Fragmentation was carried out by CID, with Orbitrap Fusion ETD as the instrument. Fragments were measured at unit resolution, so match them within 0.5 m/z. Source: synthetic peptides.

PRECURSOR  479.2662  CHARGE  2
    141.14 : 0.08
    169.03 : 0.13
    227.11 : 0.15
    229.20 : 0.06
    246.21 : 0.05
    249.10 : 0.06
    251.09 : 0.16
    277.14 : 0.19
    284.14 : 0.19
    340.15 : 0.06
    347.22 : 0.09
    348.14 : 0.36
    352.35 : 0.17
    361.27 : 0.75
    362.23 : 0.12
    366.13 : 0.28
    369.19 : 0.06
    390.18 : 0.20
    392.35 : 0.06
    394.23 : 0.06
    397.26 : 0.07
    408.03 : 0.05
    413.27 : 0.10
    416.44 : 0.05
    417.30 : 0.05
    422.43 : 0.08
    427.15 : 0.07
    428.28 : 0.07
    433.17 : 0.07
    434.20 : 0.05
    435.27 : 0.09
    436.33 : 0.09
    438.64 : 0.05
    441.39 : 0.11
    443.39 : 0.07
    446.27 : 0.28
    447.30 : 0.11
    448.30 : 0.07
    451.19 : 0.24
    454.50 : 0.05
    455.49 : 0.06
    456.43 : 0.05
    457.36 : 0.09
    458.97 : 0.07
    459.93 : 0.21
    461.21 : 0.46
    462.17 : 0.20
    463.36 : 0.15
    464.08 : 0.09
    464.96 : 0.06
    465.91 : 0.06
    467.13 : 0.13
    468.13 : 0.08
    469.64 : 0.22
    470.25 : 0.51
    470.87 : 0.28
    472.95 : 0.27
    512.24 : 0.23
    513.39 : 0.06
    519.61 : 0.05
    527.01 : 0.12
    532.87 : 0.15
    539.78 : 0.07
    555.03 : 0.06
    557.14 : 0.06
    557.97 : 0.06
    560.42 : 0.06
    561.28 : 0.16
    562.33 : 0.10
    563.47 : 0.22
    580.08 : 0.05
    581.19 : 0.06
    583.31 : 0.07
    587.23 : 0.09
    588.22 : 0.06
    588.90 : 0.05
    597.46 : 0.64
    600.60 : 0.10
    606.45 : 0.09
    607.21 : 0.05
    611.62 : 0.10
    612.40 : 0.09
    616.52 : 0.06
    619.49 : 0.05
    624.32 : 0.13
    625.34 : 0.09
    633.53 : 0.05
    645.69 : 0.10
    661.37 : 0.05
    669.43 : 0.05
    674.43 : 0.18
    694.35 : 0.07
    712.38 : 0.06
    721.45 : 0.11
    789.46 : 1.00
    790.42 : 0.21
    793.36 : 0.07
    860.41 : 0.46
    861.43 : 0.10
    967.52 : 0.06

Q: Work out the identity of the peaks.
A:
789.46	y(7)
470.25	parent-H2O²⁺
860.41	y(8)
446.27	y(4)
512.24	b(5)
790.42	y(7) 13C
284.14	b(3)
674.43	y(6)
561.28	y(5)
169.03	b(2)
447.30	y(4) 13C
861.43	y(8) 13C
347.22	y(3)
141.14	a(2)
793.36	b(8)-H2O
397.26	b(4)
694.35	b(7)-H2O
583.31	a(6)
229.20	y(2)-NH3
369.19	a(4)
513.39	b(5) 13C
712.38	b(7)
246.21	y(2)

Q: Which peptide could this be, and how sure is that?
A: PADLDVTVK
Estimated confidence: confident, 99%

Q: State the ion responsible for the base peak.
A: The peak at m/z 789.46 is y(7): the last 7 residues (DLDVTVK), charge 1+.

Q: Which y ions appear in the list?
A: y2, y3, y4, y5, y6, y7 and y8.

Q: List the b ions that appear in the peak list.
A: b2, b3, b4, b5 and b7.

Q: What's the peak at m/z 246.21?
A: m/z 246.21 is due to y(2), that is, the last 2 residues (VK), charge 1+.